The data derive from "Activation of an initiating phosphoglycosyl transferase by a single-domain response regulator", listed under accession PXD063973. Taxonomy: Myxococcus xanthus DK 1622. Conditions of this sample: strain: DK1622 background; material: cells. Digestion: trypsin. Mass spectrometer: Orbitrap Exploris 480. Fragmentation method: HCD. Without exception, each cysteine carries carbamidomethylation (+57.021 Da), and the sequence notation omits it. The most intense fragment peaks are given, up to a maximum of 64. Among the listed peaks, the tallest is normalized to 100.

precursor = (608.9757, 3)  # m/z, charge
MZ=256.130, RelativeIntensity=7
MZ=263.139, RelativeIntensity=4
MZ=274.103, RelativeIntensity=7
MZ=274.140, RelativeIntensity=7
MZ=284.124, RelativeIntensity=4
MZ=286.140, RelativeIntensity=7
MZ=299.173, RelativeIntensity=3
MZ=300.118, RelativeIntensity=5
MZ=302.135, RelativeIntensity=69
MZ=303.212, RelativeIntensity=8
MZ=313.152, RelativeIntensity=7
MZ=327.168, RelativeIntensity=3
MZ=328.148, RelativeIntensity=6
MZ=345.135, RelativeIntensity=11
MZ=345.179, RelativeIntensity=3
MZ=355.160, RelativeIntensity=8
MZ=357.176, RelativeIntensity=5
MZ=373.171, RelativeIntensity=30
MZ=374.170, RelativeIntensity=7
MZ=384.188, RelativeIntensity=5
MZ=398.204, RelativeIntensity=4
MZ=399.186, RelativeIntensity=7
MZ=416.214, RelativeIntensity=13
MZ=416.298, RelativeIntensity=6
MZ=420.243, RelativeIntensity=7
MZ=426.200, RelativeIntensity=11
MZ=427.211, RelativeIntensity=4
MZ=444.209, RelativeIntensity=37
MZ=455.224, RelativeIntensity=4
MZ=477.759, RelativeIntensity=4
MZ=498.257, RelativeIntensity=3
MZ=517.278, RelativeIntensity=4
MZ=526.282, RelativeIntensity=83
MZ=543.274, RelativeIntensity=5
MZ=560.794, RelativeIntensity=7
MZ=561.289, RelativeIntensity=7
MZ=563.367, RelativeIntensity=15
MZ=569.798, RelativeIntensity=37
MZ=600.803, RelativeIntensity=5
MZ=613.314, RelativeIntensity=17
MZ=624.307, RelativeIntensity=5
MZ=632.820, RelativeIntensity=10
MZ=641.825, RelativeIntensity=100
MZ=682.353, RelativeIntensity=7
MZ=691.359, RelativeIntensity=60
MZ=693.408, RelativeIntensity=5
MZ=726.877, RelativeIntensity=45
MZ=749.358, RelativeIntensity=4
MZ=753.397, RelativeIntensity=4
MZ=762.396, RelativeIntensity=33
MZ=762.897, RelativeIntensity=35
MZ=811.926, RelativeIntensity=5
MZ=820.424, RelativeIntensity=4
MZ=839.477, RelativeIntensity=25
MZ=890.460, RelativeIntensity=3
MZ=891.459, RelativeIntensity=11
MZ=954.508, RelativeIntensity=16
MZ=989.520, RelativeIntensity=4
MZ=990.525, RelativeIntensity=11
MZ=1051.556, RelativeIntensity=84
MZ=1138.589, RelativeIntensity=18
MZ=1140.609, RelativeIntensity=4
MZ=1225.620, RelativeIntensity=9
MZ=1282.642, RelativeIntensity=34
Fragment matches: 303.212 y2; 416.298 y3; 563.367 y4; 839.477 y6; 420.243 y6^2+; 954.508 y7; 477.759 y7^2+; 1051.556 y8; 526.282 y8^2+; 1138.589 y9; 569.798 y9^2+; 1225.620 y10; 613.314 y10^2+; 1282.642 y11; 641.825 y11^2+; 691.359 y12^2+; 726.877 y13^2+; 762.396 y14^2+; 811.926 y15^2+; 302.135 b3; 373.171 b4; 444.209 b5; 543.274 b6; 517.278 y8-18^2+; 560.794 y9-18^2+; 561.289 y9-17^2+; 632.820 y11-18^2+; 682.353 y12-18^2+; 753.397 y14-18^2+; 284.124 b3-18; 355.160 b4-18; 426.200 b5-18; 274.140 a3; 345.179 a4; 416.214 a5; 286.140 int(DVA); 299.173 int(AAVG); 300.118 int(SPD); 357.176 int(DVAA); 762.897 y14^2+ 13C
Leading candidate: SDVAAVGSSPDFEFLKR (99%)
Modified residues: none
Chemical formula: C81H125N21O27
Error: -0.1 ppm
Explained intensity: 87%
Backbone bonds with an ion: 13 of 16
Protein's organism: Myxococcus xanthus
Order not shown by the fragments: S1-D2, F12-E13, K16-R17